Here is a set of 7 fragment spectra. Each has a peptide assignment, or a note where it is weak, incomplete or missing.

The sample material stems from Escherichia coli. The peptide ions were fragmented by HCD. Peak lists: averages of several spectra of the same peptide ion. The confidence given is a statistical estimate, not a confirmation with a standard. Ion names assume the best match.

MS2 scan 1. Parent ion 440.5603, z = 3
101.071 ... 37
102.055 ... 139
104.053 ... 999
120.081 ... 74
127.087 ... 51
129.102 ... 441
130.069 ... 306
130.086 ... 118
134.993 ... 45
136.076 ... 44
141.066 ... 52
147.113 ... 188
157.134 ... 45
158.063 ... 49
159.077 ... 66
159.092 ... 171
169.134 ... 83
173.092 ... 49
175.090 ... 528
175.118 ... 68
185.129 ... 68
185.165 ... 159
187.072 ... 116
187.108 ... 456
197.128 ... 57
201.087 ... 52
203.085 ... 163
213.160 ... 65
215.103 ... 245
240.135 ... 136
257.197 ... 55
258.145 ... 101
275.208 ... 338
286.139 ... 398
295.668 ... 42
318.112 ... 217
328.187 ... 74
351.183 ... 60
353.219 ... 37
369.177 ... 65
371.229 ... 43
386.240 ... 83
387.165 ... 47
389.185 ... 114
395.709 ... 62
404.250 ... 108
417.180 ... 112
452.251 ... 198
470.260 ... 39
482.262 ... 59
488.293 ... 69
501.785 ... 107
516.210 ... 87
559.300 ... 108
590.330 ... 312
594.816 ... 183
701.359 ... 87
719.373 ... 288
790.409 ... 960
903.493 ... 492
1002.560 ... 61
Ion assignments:
y1 +K	147.113
y2 +K	275.208
y3 +E	404.250
y4 +W	590.330
y4^2	295.668
y5 +E	719.373
y6 +A	790.409
y6^2	395.709
y7 +I	903.493
y7^2	452.251
y8 +V	1002.560
y8^2	501.785
y9^2 +D	559.300
y10^2 +A	594.816
b2 +MA	203.085
b3 +D	318.112
b4 +V	417.180
y1-18	129.102
y1-17	130.086
y2-18	257.197
y3-18	386.240
y5-18	701.359
y5-18^2	351.183
a2	175.090
a4	389.185
int(IA-28)	157.134
int(AD-28)	159.077
int(AE-28)	173.092
int(IA)	185.129
int(VI-28)	185.165
int(AD)	187.072
int(DV-28)	187.108
int(AE)	201.087
int(VI)	213.160
int(DV)	215.103
int(EK-18)	240.135
int(EK)	258.145
int(ADV)	286.139
int(DVI)	328.187
int(AEW)	387.165
int(AEWE)	516.210
immonium E	102.055
immonium M	104.053
immonium W	159.092
Top hit: MADVIAEWEKK
How sure: 99%
Mods: none

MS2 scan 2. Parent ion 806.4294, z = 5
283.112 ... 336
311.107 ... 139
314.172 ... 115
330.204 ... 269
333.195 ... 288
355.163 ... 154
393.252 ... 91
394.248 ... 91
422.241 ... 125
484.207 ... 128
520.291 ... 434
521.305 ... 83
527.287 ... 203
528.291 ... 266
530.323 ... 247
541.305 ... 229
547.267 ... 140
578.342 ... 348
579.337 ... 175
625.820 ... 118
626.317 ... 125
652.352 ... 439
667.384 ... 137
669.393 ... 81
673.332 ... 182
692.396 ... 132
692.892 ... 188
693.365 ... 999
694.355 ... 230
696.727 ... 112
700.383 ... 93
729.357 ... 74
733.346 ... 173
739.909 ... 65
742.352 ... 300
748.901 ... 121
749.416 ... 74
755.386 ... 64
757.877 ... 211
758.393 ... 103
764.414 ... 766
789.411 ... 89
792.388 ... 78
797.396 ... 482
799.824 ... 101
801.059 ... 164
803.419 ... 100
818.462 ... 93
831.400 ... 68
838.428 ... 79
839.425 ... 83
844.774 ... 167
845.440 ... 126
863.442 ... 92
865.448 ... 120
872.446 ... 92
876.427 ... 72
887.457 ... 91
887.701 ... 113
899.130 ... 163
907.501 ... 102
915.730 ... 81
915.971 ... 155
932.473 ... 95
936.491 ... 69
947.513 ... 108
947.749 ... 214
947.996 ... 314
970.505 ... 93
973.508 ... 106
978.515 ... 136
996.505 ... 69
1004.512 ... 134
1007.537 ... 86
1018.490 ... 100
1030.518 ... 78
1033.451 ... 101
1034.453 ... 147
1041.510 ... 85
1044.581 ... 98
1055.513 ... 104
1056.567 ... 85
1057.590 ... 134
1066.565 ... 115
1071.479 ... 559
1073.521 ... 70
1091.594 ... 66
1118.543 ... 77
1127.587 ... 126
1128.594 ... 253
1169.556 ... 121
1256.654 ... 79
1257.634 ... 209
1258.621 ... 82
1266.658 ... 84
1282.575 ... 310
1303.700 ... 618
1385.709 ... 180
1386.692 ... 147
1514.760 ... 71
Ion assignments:
y2 +WK	333.195
y6	673.332
y8 +AK	872.446
y9 +T	973.508
y13	1386.692
y14 +Q	1514.760
y14^2	757.877
y18^2	1004.512
y22^2	1266.658
y22^3	844.774
y23^3 +Y	899.130
y27^3	1055.513
b11^2	667.384
b12^2 +Y	748.901
b18^3	758.393
b20^2 +LQ	1257.634
y10-17^2	528.291
y14-17^2	749.416
b6-17	700.383
b12-18^2	739.909
b18-17^2	1128.594
Top hit: LQKLPHFEQLVYPQWLHDLQQGKEVTAKPAGDWK
How sure: 50%
Other possibilities: LQKLPHFEQLVYPQWLHN[+0.9840]LQQGKEVTAKPAGDWK [10%]

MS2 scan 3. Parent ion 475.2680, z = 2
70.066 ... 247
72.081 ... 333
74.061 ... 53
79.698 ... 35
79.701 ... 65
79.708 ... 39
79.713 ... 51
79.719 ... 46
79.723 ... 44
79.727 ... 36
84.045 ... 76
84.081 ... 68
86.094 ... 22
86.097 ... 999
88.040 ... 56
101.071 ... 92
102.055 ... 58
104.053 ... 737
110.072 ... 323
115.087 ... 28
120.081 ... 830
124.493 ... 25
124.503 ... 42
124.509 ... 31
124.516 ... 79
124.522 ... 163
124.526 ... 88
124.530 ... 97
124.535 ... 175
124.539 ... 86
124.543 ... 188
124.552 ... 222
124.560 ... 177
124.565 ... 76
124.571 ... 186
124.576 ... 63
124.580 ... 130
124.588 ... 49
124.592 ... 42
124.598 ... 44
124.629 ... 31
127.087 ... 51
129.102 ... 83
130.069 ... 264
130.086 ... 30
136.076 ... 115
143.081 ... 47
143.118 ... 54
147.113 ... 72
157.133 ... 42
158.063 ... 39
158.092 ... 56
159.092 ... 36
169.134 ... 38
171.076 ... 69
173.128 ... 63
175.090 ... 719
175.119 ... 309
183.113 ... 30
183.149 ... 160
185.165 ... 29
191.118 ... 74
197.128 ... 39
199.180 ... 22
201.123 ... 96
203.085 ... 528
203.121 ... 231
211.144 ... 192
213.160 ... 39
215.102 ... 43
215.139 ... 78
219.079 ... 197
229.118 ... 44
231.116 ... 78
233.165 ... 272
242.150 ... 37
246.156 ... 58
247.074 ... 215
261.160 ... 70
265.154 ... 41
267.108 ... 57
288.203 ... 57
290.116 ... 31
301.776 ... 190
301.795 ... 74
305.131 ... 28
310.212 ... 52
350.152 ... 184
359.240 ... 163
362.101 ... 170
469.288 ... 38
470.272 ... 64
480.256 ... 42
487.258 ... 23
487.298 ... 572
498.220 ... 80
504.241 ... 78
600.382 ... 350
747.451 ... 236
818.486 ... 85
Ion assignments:
y1 +R	175.119
y2 +L	288.203
y3 +A	359.240
y4 +Q	487.298
y5 +I	600.382
y6 +F	747.451
y7 +A	818.486
b2 +MA	203.085
b3 +F	350.152
y1-17	158.092
y4-18	469.288
y4-17	470.272
a2	175.090
int(FI-28)	233.165
int(IQ)	242.150
int(FI)	261.160
immonium Q-17	84.045
immonium L/I	86.097
immonium Q	101.071
immonium M	104.053
immonium F	120.081
Top hit: MAFIQALR
How sure: 99%
Mods: none

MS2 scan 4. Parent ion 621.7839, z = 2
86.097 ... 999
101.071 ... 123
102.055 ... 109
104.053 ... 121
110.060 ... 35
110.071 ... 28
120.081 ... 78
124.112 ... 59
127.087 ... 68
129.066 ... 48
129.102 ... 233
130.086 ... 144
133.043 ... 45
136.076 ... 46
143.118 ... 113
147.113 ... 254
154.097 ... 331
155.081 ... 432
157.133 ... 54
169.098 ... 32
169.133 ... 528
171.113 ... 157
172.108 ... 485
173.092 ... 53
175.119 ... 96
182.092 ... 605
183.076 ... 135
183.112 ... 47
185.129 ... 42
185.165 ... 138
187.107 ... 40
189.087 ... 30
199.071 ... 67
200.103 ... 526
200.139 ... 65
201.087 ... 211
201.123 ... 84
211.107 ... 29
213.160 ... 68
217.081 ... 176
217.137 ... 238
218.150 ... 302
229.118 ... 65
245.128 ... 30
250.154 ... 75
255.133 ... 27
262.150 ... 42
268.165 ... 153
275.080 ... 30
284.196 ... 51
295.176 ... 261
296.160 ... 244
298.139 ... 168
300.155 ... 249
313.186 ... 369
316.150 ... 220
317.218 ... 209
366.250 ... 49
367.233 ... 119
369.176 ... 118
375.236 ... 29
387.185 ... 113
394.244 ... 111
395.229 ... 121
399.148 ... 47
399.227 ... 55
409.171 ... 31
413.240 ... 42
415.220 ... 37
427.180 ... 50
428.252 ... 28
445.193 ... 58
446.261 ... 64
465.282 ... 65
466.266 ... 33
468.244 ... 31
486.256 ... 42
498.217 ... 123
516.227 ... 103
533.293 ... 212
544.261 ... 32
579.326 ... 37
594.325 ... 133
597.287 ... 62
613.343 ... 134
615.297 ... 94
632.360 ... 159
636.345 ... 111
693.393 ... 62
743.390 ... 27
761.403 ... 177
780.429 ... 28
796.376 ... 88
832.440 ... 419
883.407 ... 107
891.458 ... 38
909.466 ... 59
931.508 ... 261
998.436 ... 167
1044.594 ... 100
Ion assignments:
y1 +R	175.119
y2 +S	262.150
y3 +L	375.236
y5 +GF	579.326
y6 +G	636.345
y7 +C[+57.0215]	796.376
y8 +S	883.407
y9 +N[+0.9840]	998.436
a2	217.137
immonium L/I	86.097
immonium M	104.053
immonium F	120.081
immonium C(cam)	133.043
Top hit: LMN[+0.9840]SC[+57.0215]GGFLSR
How sure: 99%
Mods: deamidation on N3 and carbamidomethylation on C5

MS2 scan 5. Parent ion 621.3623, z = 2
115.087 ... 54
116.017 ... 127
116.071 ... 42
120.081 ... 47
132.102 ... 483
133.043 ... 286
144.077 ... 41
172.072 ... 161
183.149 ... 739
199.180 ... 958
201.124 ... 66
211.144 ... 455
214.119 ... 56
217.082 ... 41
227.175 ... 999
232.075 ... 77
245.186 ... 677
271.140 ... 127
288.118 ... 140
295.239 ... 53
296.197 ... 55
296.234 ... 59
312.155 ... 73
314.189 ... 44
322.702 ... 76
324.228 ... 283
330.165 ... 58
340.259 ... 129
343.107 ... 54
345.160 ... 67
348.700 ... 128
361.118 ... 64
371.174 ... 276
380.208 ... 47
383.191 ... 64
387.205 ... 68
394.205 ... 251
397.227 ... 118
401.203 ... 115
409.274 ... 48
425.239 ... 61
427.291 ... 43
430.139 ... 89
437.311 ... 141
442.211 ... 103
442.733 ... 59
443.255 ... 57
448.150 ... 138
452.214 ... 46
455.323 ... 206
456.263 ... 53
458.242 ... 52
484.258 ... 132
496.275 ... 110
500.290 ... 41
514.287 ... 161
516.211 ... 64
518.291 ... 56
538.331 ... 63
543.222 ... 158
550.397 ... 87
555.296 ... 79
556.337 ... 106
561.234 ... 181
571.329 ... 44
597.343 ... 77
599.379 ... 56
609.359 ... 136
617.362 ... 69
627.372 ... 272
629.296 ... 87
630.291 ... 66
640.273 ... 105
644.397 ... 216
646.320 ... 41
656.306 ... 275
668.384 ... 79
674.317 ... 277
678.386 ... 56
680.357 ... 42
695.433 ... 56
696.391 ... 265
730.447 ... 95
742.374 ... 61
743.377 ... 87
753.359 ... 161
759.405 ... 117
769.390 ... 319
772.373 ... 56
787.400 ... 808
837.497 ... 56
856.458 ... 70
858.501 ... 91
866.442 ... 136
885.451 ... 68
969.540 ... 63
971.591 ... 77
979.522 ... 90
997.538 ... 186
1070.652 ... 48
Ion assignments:
y1 +L	132.102
y2 +I	245.186
y4 +PL	455.323
b2 +LL	227.175
b3 +L	340.259
b4 +S	427.291
b5 +E	556.337
b6 +A	627.372
b7 +C[+57.0215]	787.400
b9 +PL	997.538
y4-18	437.311
b6-18	609.359
b7-18	769.390
b8-18	866.442
b9-18	979.522
a2	199.180
a6	599.379
a7	759.405
a9	969.540
int(SEA)	288.118
int(LSE-18)	312.155
int(PLI)	324.228
int(LSE)	330.165
int(EAC[+57.0215]-18)	343.107
int(EAC[+57.0215])	361.118
int(C[+57.0215]PL)	371.174
int(LSEA)	401.203
int(AC[+57.0215]PL)	442.211
int(LLSE)	443.255
int(SEAC[+57.0215])	448.150
int(C[+57.0215]PLI)	484.258
immonium C(cam)	133.043
Top hit: LLLSEAC[+57.0215]PLIL
How sure: 99%
Mods: carbamidomethylation on C7

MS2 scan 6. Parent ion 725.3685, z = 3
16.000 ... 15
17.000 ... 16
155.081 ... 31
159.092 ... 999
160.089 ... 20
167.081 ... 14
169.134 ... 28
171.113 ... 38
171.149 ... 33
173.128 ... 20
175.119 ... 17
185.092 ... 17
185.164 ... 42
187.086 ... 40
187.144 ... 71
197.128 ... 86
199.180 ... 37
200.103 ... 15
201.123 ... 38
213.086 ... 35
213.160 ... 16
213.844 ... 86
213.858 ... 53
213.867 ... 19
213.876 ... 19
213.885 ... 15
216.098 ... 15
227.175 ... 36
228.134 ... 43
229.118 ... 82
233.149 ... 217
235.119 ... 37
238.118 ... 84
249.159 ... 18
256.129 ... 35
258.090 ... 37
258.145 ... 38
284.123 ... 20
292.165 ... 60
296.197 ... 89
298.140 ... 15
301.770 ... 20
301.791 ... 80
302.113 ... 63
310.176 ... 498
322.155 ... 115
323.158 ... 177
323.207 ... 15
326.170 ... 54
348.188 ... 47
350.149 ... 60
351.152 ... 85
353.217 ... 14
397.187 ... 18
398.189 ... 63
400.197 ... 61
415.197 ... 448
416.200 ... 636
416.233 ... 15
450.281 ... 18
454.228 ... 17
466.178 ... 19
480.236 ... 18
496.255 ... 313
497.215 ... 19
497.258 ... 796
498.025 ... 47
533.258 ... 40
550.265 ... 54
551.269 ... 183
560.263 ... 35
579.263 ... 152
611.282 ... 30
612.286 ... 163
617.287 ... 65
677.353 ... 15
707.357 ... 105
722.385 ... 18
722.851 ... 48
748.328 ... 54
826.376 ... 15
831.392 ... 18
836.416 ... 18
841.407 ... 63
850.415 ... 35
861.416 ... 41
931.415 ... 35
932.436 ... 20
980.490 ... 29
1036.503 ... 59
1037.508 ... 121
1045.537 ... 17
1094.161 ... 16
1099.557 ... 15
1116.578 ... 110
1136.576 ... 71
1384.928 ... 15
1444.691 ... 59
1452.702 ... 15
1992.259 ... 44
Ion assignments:
y2 +TL	233.149
b2 +LL	227.175
b9	1045.537
b10 +A	1116.578
b13 +PC[+57.0215]A	1444.691
b13^2	722.851
b16^2 +PGT	850.415
b3-18	323.207
b10-17	1099.557
b16-18^2	841.407
a2	199.180
Top hit: LLNHSELTHAPC[+57.0215]APGTLETL
How sure: 90%
Mods: carbamidomethylation on C12

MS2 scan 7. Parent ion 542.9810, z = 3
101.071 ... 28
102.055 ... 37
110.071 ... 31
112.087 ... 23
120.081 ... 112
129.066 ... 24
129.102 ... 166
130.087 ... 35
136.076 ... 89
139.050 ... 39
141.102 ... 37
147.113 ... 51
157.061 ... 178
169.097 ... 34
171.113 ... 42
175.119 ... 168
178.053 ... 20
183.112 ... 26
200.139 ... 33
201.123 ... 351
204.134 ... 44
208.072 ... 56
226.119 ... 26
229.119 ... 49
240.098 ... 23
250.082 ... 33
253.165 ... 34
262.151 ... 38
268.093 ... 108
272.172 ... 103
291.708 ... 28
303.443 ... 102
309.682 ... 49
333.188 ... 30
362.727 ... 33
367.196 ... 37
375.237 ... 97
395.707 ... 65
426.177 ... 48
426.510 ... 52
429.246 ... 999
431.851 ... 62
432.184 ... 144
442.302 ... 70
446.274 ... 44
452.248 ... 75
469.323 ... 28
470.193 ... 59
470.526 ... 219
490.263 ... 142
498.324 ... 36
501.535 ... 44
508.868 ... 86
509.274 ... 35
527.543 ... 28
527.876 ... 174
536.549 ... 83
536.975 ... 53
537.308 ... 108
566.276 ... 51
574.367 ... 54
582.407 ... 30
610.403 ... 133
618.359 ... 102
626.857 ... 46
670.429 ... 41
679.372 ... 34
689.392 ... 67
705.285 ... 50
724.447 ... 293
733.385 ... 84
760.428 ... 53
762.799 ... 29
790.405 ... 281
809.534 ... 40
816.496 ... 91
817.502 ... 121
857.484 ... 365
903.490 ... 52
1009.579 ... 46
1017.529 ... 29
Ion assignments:
y1 +R	175.119
y2 +S	262.151
y3 +L	375.237
y4 +D	490.263
y5 +K	618.359
y5^2	309.682
y6 +D	733.385
y6^2	367.196
y7 +G	790.405
y7^2	395.707
y8 +L	903.490
y8^2	452.248
y9 +N	1017.529
y9^2	509.274
y13^2	679.372
b6	610.403
b7 +N	724.447
b7^2	362.727
b10 +LGD	1009.579
b12^2 +KD	626.857
b2-17	253.165
a6	582.407
p-18^3	536.975
p-17^3	537.308
immonium R-17	112.087
Top hit: LRAGVLNLGDKDLSR
How sure: 99%
Mods: none